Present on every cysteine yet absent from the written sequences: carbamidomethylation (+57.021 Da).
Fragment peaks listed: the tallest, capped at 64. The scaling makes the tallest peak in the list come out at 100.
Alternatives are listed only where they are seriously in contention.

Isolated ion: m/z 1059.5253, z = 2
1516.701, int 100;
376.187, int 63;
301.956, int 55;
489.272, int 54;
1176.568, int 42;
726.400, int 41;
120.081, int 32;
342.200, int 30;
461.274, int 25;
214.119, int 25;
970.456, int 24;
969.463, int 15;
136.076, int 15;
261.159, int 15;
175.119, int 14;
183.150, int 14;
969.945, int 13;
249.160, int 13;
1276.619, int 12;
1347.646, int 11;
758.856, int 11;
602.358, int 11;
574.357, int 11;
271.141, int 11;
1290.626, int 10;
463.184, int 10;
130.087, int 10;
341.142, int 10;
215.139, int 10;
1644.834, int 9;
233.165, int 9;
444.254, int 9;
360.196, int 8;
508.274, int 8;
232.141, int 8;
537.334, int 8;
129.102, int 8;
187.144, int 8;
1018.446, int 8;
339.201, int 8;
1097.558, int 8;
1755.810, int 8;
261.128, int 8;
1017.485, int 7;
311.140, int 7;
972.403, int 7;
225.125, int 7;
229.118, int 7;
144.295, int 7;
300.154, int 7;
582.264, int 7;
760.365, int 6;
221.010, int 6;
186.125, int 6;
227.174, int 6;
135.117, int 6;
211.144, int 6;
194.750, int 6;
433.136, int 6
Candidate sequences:
#1 FLDLLPENPSGGLVTW[Dioxidation]DGR | less likely
Neutral mass: 2117.036 Da
Identified fragments:
1516.701, int 100 y14;
376.187, int 63 b3;
301.956, int 55 unassigned;
489.272, int 54 b4;
1176.568, int 42 y11;
726.400, int 41 unassigned;
120.081, int 32 imm(F);
342.200, int 30 LDL internal;
461.274, int 25 a4;
214.119, int 25 unassigned;
970.456, int 24 unassigned;
969.463, int 15 unassigned;
136.076, int 15 unassigned;
261.159, int 15 b2;
175.119, int 14 y1;
183.150, int 14 unassigned;
969.945, int 13 unassigned;
249.160, int 13 unassigned;
1276.619, int 12 unassigned;
1347.646, int 11 unassigned;
758.856, int 11 y14^2+;
602.358, int 11 b5;
574.357, int 11 a5;
271.141, int 11 unassigned;
1290.626, int 10 unassigned;
463.184, int 10 unassigned;
130.087, int 10 unassigned;
341.142, int 10 unassigned;
215.139, int 10 unassigned;
1644.834, int 9 unassigned;
233.165, int 9 a2;
444.254, int 9 unassigned;
360.196, int 8 unassigned;
508.274, int 8 unassigned;
232.141, int 8 y2;
537.334, int 8 unassigned;
129.102, int 8 unassigned;
187.144, int 8 unassigned;
1018.446, int 8 unassigned;
339.201, int 8 unassigned;
1097.558, int 8 unassigned;
1755.810, int 8 unassigned;
261.128, int 8 unassigned;
1017.485, int 7 unassigned;
311.140, int 7 unassigned;
972.403, int 7 unassigned;
225.125, int 7 unassigned;
229.118, int 7 unassigned;
144.295, int 7 unassigned;
300.154, int 7 unassigned;
582.264, int 7 unassigned;
760.365, int 6 unassigned;
221.010, int 6 unassigned;
186.125, int 6 unassigned;
227.174, int 6 unassigned;
135.117, int 6 unassigned;
211.144, int 6 unassigned;
194.750, int 6 unassigned;
433.136, int 6 unassigned

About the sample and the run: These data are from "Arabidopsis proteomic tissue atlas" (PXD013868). Sample: Arabidopsis thaliana. Atlas of the proteome and phosphoproteome of 30 tissues of Arabidopsis thaliana Col-0, with protein complex profiling by size-exclusion chromatography in leaf, flower and root, and a seed protein chase experiment with cycloheximide or MG132 over 8 to 24 h. Each sample was deeply fractionated offline, so runs are fractions of samples. The sample: strain: Columbia-0; genotype: wild type. The digest was prepared with trypsin. Setup: Q Exactive HF, HCD.